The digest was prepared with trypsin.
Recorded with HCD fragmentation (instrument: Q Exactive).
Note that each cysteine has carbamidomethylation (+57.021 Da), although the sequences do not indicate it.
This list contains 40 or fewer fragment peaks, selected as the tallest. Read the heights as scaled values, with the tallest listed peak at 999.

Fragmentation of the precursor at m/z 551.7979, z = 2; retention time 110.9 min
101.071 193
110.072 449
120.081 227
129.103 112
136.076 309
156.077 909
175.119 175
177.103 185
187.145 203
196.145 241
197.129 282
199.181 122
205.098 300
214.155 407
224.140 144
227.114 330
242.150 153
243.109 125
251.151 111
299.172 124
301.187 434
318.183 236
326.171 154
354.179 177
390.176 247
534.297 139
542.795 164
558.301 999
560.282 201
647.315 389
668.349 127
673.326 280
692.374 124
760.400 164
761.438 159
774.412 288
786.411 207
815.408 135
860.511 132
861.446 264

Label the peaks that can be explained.
a1	101.071
Imm-H	110.072
Imm-Y	136.076
y1	156.077
a2	214.155
b2-H2O	224.140
y2	227.114
b2	242.150
b3-NH3	326.171
y3	390.176
p-H2O++	542.795
y5	560.282
y6	647.315
y7	760.400
y8	861.446

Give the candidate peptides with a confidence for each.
{"QLTLSGIYAH": "99%"}